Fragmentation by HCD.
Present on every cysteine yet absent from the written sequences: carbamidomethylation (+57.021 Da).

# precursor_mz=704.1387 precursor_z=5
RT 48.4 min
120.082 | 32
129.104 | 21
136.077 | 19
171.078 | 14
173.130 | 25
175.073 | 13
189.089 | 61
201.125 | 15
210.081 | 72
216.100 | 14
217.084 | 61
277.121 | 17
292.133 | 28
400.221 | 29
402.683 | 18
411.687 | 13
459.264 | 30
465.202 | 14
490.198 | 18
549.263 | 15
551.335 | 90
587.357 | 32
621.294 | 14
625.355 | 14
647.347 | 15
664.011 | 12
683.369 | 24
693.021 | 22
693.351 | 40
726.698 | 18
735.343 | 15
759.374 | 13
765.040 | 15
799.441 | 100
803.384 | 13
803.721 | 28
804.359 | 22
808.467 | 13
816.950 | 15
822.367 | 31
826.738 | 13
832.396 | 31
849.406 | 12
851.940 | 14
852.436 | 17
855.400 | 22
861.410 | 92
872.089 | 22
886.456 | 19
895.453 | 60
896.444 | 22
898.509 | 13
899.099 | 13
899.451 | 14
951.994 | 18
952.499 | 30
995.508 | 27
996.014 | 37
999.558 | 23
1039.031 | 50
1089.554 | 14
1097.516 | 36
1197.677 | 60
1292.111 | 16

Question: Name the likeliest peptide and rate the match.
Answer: SESGFLNSLSSDDTSSLSSNHDHLTVPDKPAGSK
How sure: almost certain
Close rivals: none found

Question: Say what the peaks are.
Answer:
120.082,immonium F
129.104,y1-H2O
173.130,SL-CO internal
175.073,SS internal
189.089,a2
201.125,SL internal
216.100,AGS internal
217.084,b2
292.133,SGF internal
400.221,y8++
459.264,y5
490.198,b5-H2O
587.357,y6
621.294,b6
625.355,y12++
664.011,y19+++
693.021,y20+++
693.351,y20+++ M+1
726.698,y21+++
735.343,b7
765.040,y22+++
799.441,y8
803.384,y23+++
803.721,y23+++ M+1
804.359,b8-H2O
822.367,b8
832.396,y24+++
851.940,y16++
852.436,y16++ M+1
861.410,y25+++
886.456,y17-H2O++
895.453,y17++
898.509,y9
899.099,y26+++
951.994,y18++
952.499,y18++ M+1
995.508,y19++
996.014,y19++ M+1
999.558,y10
1039.031,y20++
1089.554,y21++

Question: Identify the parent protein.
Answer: Interactor protein for cytohesin exchange factors 1 (IPCEF1, Q8WWN9), residues 265 to 298 (shared; other genes: 1).